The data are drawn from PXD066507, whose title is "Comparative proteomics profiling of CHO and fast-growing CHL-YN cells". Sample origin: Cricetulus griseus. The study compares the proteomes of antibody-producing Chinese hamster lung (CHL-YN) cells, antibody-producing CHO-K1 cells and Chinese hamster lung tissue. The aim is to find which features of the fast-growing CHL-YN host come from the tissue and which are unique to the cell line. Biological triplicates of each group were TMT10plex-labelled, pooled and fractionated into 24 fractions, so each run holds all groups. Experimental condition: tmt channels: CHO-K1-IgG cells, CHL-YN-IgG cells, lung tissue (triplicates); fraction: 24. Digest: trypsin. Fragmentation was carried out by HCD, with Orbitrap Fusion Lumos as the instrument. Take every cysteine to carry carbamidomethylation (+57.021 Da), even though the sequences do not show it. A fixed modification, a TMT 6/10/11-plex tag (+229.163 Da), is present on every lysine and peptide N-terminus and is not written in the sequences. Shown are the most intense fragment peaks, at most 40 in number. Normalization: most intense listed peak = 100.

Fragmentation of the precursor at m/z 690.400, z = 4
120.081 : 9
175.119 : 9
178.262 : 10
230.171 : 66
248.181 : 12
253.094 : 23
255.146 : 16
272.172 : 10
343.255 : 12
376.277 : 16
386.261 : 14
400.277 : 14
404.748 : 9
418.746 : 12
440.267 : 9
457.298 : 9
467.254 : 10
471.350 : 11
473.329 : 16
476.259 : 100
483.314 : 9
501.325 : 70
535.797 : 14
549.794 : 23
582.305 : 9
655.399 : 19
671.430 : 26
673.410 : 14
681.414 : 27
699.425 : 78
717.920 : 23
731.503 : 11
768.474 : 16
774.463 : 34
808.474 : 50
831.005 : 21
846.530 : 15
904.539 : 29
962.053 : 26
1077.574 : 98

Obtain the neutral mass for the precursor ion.
That works out to 2757.571 Da: (m/z − 1.00728) × 4.

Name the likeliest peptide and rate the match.
#1 IGTPTHDFILKPGDLLYFPR - 99%

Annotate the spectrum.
[(120.08, "F immonium"), (175.12, "y1"), (230.17, "whole tag"), (253.09, "int HD"), (255.15, "y2-NH3"), (272.17, "y2"), (343.26, "b1"), (400.28, "b2"), (418.75, "b6++"), (467.25, "b7-H2O++"), (471.35, "int LK"), (473.33, "a3"), (476.26, "b7++"), (483.31, "b3-H2O"), (501.33, "b3"), (549.79, "b8++"), (582.31, "y4"), (671.43, "a5"), (681.41, "b5-H2O"), (699.43, "b5"), (717.92, "y10++"), (731.50, "int FILK"), (774.46, "y11++"), (808.47, "y6"), (831.01, "y12++"), (904.54, "y13++"), (962.05, "y14++"), (1077.57, "y9")]

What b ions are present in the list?
b1, b2, b3, b5, b6, b7 and b8.

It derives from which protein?
Bifunctional lysine-specific demethylase and histidyl-hydroxylase (I79_016901, G3I0L3), residues 574 to 593; it is shared, with other genes numbering 4.

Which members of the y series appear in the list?
y1, y2, y4, y6, y9, y10, y11, y12, y13 and y14.

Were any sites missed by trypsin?
The peptide contains none.